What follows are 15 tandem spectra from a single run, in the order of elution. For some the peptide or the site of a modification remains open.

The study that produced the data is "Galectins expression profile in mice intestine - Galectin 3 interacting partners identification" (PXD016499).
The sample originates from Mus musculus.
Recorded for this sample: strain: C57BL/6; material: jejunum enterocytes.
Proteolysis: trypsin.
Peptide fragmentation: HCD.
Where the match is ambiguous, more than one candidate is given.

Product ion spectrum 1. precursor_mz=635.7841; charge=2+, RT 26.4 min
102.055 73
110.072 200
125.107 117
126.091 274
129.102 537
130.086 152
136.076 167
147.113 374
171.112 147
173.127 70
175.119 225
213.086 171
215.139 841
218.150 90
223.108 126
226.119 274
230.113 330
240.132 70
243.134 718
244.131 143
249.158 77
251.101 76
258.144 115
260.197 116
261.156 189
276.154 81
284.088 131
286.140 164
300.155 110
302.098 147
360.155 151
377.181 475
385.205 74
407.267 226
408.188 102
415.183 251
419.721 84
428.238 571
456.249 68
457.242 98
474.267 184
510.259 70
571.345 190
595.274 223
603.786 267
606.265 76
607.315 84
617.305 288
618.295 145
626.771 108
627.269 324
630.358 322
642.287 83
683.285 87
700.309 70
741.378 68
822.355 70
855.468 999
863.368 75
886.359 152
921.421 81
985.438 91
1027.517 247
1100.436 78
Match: [Acetyl]-KDVDEAYM[Oxidation]NK (prob. 90%)
Formula: C53H83N13O21S
Explained intensity: 31%
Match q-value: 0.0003
Precursor neutral mass: 1269.554 Da
Residues whose order the peaks leave open: D4-E5
Annotation: [(129.102, "y1-H2O"), (147.113, "y1"), (627.269, "precursor-NH3²⁺"), (603.786, "precursor-CH4SO²⁺"), (415.183, "VDEA internal"), (261.156, "y2"), (136.076, "imm Y"), (286.140, "b2"), (130.086, "y1-NH3"), (886.359, "y7"), (171.112, "b1"), (244.131, "y2-NH3"), (258.144, "a2"), (626.771, "precursor-H2O²⁺"), (408.188, "y3"), (985.438, "y8"), (683.285, "b6-NH3"), (642.287, "y5"), (921.421, "y8-CH4SO"), (1100.436, "y9"), (863.368, "b7"), (385.205, "b3"), (102.055, "imm E"), (700.309, "b6"), (822.355, "y7-CH4SO")]

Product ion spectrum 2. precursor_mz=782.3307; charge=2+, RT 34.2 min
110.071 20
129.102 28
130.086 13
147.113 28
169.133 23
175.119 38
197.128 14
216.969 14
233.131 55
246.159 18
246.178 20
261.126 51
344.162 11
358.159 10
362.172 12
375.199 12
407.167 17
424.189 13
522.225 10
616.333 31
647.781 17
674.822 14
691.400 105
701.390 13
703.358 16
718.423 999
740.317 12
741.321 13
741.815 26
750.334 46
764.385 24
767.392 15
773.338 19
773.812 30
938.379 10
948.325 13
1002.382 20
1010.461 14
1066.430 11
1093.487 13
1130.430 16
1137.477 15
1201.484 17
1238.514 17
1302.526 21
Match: [Delta:H(2)C(2)]-ENHM[Oxidation]C[Carbamidomethyl]FSPGSEVK (prob. 35%)
Precursor neutral mass: 1562.647 Da
Annotation: [(750.334, "precursor-CH4SO²⁺"), (616.333, "y6"), (773.812, "precursor-NH3²⁺"), (147.113, "y1"), (129.102, "y1-H2O"), (110.071, "imm H"), (246.178, "y2"), (773.338, "precursor-H2O²⁺"), (647.781, "y11²⁺"), (407.167, "b3"), (703.358, "y7"), (1010.461, "y9"), (130.086, "y1-NH3"), (948.325, "b7")]

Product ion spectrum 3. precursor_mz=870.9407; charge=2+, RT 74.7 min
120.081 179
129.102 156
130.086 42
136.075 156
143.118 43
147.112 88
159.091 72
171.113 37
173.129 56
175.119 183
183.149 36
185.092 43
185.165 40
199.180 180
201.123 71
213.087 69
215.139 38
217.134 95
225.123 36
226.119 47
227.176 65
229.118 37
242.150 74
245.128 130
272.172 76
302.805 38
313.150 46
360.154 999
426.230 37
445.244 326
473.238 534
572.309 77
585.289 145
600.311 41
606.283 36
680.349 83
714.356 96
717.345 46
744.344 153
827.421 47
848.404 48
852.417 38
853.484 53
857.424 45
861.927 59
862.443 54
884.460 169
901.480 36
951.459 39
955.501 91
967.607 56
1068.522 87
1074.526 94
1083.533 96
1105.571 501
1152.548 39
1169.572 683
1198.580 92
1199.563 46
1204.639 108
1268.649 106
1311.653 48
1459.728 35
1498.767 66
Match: [Delta:H(2)C(2)]-FADIVPTNLPHM[Oxidation]TSR (prob. 80%); alternatively [Delta:H(2)C(2)]-FADIVPTNLPH[Oxidation]MTSR (prob. 5%)
The doubt is over which residue is modified.
Precursor neutral mass: 1739.867 Da
Annotation (top candidate): [(360.154, "b3"), (1169.572, "y10"), (473.238, "b4"), (1105.571, "y10-CH4SO"), (445.244, "a4"), (175.119, "y1"), (120.081, "imm F"), (744.344, "y6"), (585.289, "y10²⁺"), (245.128, "b2"), (1204.639, "y11-CH4SO"), (1268.649, "y11"), (217.134, "a2"), (680.349, "y6-CH4SO"), (572.309, "b5"), (201.123, "DI-CO internal"), (861.927, "precursor-H2O²⁺"), (313.150, "PTN internal"), (857.424, "y7"), (1152.548, "y10-NH3"), (229.118, "DI internal"), (426.230, "PTNL internal")]

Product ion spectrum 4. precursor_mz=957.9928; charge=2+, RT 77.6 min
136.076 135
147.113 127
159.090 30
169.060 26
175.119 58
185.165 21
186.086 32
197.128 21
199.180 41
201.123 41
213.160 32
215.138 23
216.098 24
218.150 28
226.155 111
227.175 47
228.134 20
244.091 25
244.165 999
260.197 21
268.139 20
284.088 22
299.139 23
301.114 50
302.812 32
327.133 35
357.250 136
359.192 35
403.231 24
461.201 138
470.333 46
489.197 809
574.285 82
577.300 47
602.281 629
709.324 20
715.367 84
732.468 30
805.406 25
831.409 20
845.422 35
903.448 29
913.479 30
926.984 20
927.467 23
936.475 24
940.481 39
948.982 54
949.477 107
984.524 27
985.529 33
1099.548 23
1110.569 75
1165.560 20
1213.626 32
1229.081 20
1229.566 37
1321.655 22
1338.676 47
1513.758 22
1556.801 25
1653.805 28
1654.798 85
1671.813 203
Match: QRPIH[Oxidation]LSFDIDAFDPK (prob. 30%); alternatively QRP[Oxidation]IHLSFDIDAFDPK (prob. 5%)
The doubt is over which residue is modified.
Precursor neutral mass: 1913.971 Da
Annotation (top candidate): [(244.165, "y2"), (1671.813, "b14"), (147.113, "y1"), (226.155, "y2-H2O"), (949.477, "precursor-NH3²⁺"), (1654.798, "b14-NH3"), (1110.569, "b9"), (948.982, "precursor-H2O²⁺"), (1338.676, "b11"), (577.300, "y5"), (359.192, "y3"), (1653.805, "b14-H2O"), (805.406, "y7"), (1321.655, "b11-NH3"), (268.139, "b2-NH3")]

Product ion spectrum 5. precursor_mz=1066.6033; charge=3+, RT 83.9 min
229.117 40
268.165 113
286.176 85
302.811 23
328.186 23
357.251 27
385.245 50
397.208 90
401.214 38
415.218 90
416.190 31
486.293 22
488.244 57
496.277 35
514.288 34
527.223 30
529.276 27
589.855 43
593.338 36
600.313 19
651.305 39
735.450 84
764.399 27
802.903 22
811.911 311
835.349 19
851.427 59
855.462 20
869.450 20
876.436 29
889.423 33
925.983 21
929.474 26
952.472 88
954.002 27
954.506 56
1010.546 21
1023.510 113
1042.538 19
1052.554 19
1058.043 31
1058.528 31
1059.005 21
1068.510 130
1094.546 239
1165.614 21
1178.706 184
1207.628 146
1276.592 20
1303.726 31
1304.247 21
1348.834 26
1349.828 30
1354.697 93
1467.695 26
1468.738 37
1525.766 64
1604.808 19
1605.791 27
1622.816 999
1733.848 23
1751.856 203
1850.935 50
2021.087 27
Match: GSLVHVKDTDIAVH[Oxidation]TFLGIPFAKPPVGPLR (prob. 35%)
Precursor neutral mass: 3196.788 Da
Annotation: [(1178.706, "y11"), (735.450, "y7"), (954.506, "b18²⁺ isotope"), (589.855, "y11²⁺"), (593.338, "b6"), (954.002, "b18²⁺"), (1165.614, "b11"), (1010.546, "b19²⁺"), (1052.554, "b10")]

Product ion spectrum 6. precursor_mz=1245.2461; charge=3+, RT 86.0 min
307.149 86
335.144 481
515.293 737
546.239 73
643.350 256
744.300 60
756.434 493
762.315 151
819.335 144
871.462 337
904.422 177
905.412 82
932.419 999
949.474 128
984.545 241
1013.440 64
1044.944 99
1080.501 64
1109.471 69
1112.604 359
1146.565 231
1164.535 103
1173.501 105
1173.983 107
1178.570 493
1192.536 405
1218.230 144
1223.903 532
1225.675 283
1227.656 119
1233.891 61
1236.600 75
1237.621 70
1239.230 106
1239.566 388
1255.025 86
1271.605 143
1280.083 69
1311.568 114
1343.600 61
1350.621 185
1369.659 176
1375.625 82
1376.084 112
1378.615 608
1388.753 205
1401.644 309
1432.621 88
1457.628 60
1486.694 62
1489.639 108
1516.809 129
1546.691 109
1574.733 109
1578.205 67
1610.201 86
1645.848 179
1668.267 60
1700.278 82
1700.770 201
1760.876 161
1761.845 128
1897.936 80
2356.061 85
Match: [Delta:H(2)C(2)]-HGNPNSEGLPYWPVM[Oxidation]DHDEQYLQLDIQPSVGR (prob. 30%)
Precursor neutral mass: 3732.716 Da
Annotation: [(932.419, "b9"), (515.293, "y5"), (1378.615, "b12"), (756.434, "y7"), (1178.570, "y20²⁺"), (335.144, "b3"), (1192.536, "b11"), (1239.566, "precursor-NH3³⁺"), (1112.604, "y10"), (871.462, "y8"), (643.350, "y6"), (984.545, "y9"), (1146.565, "y20-CH4SO²⁺"), (1388.753, "y12"), (1350.621, "a12"), (1645.848, "y14"), (904.422, "a9"), (1760.876, "y15"), (762.315, "b7"), (819.335, "b8"), (1271.605, "y21²⁺"), (1516.809, "y13"), (949.474, "y16²⁺"), (1311.568, "b22²⁺"), (1574.733, "b14"), (1489.639, "b25²⁺"), (1173.501, "b20²⁺"), (1164.535, "a11"), (1044.944, "b18²⁺"), (307.149, "a3"), (1255.025, "b21²⁺"), (1897.936, "y16"), (546.239, "b5"), (1109.471, "b19²⁺"), (1080.501, "y18²⁺"), (744.300, "b7-H2O")]

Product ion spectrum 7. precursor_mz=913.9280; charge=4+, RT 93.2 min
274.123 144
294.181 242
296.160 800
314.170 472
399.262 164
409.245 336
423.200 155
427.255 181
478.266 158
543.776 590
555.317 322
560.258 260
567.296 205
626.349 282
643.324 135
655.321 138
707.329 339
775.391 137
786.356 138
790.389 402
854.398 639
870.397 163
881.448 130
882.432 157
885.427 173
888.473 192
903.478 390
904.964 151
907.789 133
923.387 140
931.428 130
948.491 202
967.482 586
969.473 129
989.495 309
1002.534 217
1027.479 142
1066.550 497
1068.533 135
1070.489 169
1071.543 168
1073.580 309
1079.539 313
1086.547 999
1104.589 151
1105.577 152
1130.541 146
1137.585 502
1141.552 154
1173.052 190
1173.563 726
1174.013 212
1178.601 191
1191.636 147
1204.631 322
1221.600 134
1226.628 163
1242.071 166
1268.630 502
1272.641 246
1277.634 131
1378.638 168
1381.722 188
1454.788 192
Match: [Delta:H(2)C(2)]-ISSIQATTAAGSGHPTSC[Carbamidomethyl]C[Carbamidomethyl]SAAEIMAVLFFHTM[Oxidation]R (prob. 40%)
Precursor neutral mass: 3651.683 Da
Annotation: [(296.160, "b3-H2O"), (854.398, "y6"), (967.482, "y7"), (1268.630, "y10"), (1137.585, "y9"), (1066.550, "y8"), (314.170, "b3"), (903.478, "y7-CH4SO"), (707.329, "y5"), (409.245, "b4-H2O"), (555.317, "b5"), (1204.631, "y10-CH4SO"), (626.349, "b6"), (560.258, "y4"), (1381.722, "y11"), (427.255, "b4"), (399.262, "a4"), (423.200, "y3")]

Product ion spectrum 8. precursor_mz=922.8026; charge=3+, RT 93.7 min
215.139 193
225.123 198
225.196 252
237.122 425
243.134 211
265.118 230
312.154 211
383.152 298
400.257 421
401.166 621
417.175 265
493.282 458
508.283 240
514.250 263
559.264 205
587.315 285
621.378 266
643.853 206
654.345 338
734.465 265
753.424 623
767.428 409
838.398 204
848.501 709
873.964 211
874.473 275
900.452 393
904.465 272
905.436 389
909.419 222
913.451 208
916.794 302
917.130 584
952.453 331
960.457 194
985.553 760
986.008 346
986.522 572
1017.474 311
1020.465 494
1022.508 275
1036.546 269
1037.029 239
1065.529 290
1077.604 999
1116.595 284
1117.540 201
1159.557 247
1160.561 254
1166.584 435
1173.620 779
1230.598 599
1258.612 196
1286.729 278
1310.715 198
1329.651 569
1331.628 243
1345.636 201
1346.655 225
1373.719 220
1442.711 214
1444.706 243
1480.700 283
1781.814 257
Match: [Acetyl]-ISETEFRDPIYSIGMHNLLAYVR (prob. 65%)
Precursor neutral mass: 2765.386 Da
Annotation: [(1173.620, "y10"), (985.553, "y8"), (848.501, "y7"), (1230.598, "b10"), (917.130, "precursor-NH3³⁺"), (1020.465, "b8"), (493.282, "y8²⁺"), (905.436, "b7"), (916.794, "precursor-H2O³⁺"), (383.152, "MHN internal"), (587.315, "y10²⁺"), (1116.595, "y9"), (1480.700, "b12"), (1286.729, "y11"), (874.473, "y15²⁺ isotope"), (621.378, "y5"), (734.465, "y6"), (1781.814, "b15"), (508.283, "y4"), (1373.719, "y12"), (873.964, "y15²⁺"), (243.134, "b2"), (643.853, "y11²⁺"), (559.264, "b9²⁺"), (225.123, "b2-H2O"), (215.139, "a2")]

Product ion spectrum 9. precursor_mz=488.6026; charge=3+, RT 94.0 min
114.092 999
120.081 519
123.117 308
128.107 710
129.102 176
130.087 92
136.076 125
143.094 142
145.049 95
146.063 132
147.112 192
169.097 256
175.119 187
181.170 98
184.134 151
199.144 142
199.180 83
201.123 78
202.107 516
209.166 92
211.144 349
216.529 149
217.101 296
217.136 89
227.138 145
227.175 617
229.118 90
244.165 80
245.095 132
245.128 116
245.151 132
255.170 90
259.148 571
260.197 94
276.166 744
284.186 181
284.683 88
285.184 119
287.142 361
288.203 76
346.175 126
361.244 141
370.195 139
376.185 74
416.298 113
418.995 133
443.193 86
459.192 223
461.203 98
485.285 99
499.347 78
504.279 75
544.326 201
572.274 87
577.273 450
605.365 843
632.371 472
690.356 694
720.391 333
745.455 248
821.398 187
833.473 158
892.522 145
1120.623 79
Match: [Delta:H(2)C(2)]-AM[Oxidation]VDLFLSELRK (prob. 70%)
Precursor neutral mass: 1462.786 Da
Annotation: [(120.081, "imm F"), (632.371, "y5"), (217.101, "a2"), (745.455, "y6"), (459.192, "b4"), (147.112, "y1"), (129.102, "y1-H2O"), (892.522, "y7"), (245.095, "b2"), (416.298, "y3"), (130.087, "y1-NH3"), (572.274, "b5")]

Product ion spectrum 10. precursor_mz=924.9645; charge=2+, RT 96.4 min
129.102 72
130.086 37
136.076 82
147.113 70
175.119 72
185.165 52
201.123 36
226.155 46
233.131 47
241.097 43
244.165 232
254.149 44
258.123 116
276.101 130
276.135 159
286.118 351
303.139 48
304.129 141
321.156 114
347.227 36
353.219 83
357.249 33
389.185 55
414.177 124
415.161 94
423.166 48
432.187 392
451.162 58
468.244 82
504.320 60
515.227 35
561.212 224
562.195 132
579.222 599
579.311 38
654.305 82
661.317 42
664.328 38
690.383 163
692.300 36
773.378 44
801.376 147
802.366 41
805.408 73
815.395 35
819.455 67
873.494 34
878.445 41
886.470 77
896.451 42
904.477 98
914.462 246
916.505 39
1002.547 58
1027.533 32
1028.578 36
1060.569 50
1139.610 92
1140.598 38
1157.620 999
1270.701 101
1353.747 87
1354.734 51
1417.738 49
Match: [Acetyl]-NFQM[Oxidation]IPGVVDGEFLPK (prob. 75%)
Precursor neutral mass: 1847.914 Da
Annotation: [(1157.620, "y11"), (579.222, "b4"), (432.187, "b3"), (286.118, "b2-H2O"), (244.165, "y2"), (561.212, "b4-H2O"), (690.383, "y6"), (276.135, "a2"), (304.129, "b2"), (562.195, "b4-NH3"), (276.101, "QM[Oxidation] internal"), (414.177, "b3-H2O"), (1270.701, "y12"), (904.477, "y8"), (415.161, "b3-NH3"), (1139.610, "y11-H2O"), (1353.747, "y13-CH4SO"), (353.219, "PGVV internal"), (468.244, "PGVVD internal"), (886.470, "y8-H2O"), (805.408, "y7"), (129.102, "y1-H2O"), (147.113, "y1"), (504.320, "y4"), (389.185, "QM[Oxidation]I internal"), (1060.569, "y10"), (1417.738, "y13"), (423.166, "FQM[Oxidation] internal"), (226.155, "y2-H2O"), (254.149, "PGV internal"), (1140.598, "y11-NH3"), (579.311, "y11²⁺"), (130.086, "y1-NH3"), (692.300, "b5"), (515.227, "b4-CH4SO"), (357.249, "y3")]

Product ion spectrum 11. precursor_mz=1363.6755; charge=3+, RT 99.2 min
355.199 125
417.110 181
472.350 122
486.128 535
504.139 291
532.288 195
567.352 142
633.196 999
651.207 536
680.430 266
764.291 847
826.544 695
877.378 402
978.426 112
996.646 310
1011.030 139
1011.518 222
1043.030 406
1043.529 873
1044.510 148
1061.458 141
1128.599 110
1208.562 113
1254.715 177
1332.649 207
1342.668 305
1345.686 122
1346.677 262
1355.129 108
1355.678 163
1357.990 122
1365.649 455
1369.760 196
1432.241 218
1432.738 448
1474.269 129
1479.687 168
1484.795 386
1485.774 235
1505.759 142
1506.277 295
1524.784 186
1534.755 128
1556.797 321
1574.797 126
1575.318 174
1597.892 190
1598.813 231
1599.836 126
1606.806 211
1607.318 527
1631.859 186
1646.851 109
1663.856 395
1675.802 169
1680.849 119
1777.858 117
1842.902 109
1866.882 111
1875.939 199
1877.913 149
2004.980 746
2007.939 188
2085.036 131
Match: C[Pyro-carbamidomethyl]SEGSFLLTTFPRPVTVEPM[Oxidation]DQLDDEEGLPEKLVIK (prob. 65%); alternatively C[Pyro-carbamidomethyl]SEGSFLLTTFPRPVTVEP[Oxidation]MDQLDDEEGLPEKLVIK (prob. 5%)
The doubt is over which residue is modified.
Precursor neutral mass: 4088.005 Da
Annotation (top candidate): [(633.196, "b6-H2O"), (1043.529, "y18²⁺ isotope"), (764.291, "b7"), (2004.980, "b18"), (826.544, "y7"), (651.207, "b6"), (486.128, "b5-H2O"), (1607.318, "y28²⁺ isotope"), (1432.738, "y25²⁺ isotope"), (1043.030, "y18²⁺"), (877.378, "b8"), (1484.795, "y13"), (996.646, "y9"), (504.139, "b5"), (1432.241, "y25²⁺"), (1606.806, "y28²⁺"), (1875.939, "b17"), (1369.760, "y12"), (1597.892, "y14"), (417.110, "b4"), (1254.715, "y11"), (1675.802, "b15"), (1479.687, "b13"), (1505.759, "y26²⁺"), (567.352, "PEKLV internal"), (1061.458, "b10-H2O"), (1011.030, "y18-CH4SO²⁺"), (2085.036, "y18"), (355.199, "PEK internal"), (1357.990, "precursor-NH3³⁺"), (472.350, "y4"), (978.426, "b9")]

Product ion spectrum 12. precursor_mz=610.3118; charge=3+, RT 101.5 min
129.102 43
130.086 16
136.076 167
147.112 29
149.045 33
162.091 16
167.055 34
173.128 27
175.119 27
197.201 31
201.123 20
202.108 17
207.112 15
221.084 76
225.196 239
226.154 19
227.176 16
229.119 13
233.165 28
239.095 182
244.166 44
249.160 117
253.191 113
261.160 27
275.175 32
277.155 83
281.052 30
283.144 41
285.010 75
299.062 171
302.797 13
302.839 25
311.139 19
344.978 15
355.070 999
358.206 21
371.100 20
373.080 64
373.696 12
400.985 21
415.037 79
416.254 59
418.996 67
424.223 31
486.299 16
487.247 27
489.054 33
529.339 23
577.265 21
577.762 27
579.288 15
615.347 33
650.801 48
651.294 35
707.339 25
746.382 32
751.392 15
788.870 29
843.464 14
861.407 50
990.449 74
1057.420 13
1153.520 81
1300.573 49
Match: [Delta:H(2)C(2)]-ILYLFYEDMKENPK (prob. 85%)
Explained intensity: 34%
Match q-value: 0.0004
Precursor neutral mass: 1827.914 Da
Residues whose order the peaks leave open: I1-L2
Annotation: [(225.196, "a2"), (136.076, "imm Y"), (253.191, "b2"), (1153.520, "y9"), (990.449, "y8"), (416.254, "b3"), (861.407, "y7"), (1300.573, "y10"), (650.801, "y10²⁺"), (244.166, "y2"), (129.102, "y1-H2O"), (615.347, "y5"), (746.382, "y6"), (424.223, "YLF internal"), (788.870, "y12²⁺"), (147.112, "y1"), (487.247, "y4"), (577.762, "y9²⁺ isotope"), (707.339, "y11²⁺"), (529.339, "b4"), (358.206, "y3"), (577.265, "y9²⁺"), (226.154, "y2-H2O"), (130.086, "y1-NH3"), (373.696, "y6²⁺")]

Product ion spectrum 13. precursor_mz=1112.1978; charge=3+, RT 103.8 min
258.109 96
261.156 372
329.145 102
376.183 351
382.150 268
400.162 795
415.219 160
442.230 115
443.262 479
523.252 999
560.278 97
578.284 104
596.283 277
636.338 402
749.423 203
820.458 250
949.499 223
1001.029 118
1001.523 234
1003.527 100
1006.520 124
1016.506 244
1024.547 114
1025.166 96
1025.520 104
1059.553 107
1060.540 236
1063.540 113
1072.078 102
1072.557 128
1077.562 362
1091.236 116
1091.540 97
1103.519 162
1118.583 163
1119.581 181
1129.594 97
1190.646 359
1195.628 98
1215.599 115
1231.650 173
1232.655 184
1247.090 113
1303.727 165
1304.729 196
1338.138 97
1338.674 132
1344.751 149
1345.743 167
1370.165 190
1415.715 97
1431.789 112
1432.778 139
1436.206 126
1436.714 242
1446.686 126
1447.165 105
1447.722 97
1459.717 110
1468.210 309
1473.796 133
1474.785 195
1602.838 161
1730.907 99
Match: DFHPVPSIIGINNDEYGWILPTIM[Oxidation]DPAQK with a calcium ion in place of two protons (+37.947 Da); the site is not settled (prob. 40%)
Precursor neutral mass: 3333.572 Da
Annotation: [(400.162, "b3"), (443.262, "y4"), (1468.210, "y26²⁺"), (596.283, "b5"), (382.150, "b3-H2O"), (1016.506, "y9"), (1370.165, "y24²⁺"), (1103.519, "b19²⁺"), (1446.686, "b25²⁺"), (1006.520, "b9"), (1063.540, "b10"), (1459.717, "y26-NH3²⁺"), (1129.594, "y10")]

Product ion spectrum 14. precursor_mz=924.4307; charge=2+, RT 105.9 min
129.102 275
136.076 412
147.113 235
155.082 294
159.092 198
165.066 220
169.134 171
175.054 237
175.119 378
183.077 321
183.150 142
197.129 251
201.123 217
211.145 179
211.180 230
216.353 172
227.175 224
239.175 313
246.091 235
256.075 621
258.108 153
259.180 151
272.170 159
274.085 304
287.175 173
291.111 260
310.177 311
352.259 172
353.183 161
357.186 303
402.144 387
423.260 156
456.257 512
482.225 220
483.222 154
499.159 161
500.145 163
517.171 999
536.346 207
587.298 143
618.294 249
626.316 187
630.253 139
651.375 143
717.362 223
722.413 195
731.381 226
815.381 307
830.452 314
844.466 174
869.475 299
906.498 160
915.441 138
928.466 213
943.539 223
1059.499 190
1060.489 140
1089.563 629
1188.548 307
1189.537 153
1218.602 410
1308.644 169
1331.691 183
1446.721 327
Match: [Acetyl]-C[Carbamidomethyl]AQDLEGYFADLLYK (prob. 80%)
Precursor neutral mass: 1846.847 Da
Annotation: [(517.171, "b4"), (1089.563, "y9"), (256.075, "b2-H2O"), (136.076, "imm Y"), (1218.602, "y10"), (402.144, "b3"), (1446.721, "y12"), (310.177, "y2"), (274.085, "b2"), (869.475, "y7"), (129.102, "y1-H2O"), (175.054, "a1"), (246.091, "a2"), (147.113, "y1"), (227.175, "LL internal"), (536.346, "y4"), (722.413, "y6"), (1331.691, "y11"), (500.145, "b4-NH3"), (499.159, "b4-H2O"), (423.260, "y3"), (651.375, "y5"), (630.253, "b5"), (915.441, "precursor-H2O²⁺")]

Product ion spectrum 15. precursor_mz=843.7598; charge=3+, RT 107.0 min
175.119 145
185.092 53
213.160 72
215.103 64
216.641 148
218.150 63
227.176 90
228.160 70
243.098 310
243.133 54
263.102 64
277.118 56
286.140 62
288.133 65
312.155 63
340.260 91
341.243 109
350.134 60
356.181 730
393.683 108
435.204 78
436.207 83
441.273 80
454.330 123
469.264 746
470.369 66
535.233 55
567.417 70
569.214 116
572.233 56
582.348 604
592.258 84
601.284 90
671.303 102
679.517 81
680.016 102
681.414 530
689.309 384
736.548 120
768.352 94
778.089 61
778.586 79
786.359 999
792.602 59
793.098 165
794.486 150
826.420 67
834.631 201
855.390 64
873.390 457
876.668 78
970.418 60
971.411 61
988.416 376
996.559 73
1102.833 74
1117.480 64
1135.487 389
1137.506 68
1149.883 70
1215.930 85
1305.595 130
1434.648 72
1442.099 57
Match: [Delta:H(2)C(2)]-TDLLIVLSDVEGLFDSPPGSDDAK (prob. 90%)
Explained intensity: 71%
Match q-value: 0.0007
Precursor neutral mass: 2528.258 Da
Residues whose order the peaks leave open: T1-D2, L7-D9, G12-L13, S20-D22, A23-K24
Annotation: [(786.359, "y8"), (469.264, "b4"), (356.181, "b3"), (582.348, "b5"), (681.414, "b6"), (873.390, "y9"), (1135.487, "y11"), (689.309, "y7"), (988.416, "y10"), (243.098, "b2"), (1305.595, "y13"), (393.683, "y8²⁺"), (671.303, "y7-H2O"), (768.352, "y8-H2O"), (340.260, "LLI internal"), (227.176, "LL internal"), (592.258, "y6"), (441.273, "a4"), (996.559, "b9"), (213.160, "IV internal"), (1434.648, "y14"), (1117.480, "y11-H2O"), (263.102, "FD internal"), (215.103, "a2"), (855.390, "y9-H2O"), (218.150, "y2"), (286.140, "VEG internal"), (970.418, "y10-H2O"), (350.134, "FDS internal"), (535.233, "y5"), (185.092, "SP internal")]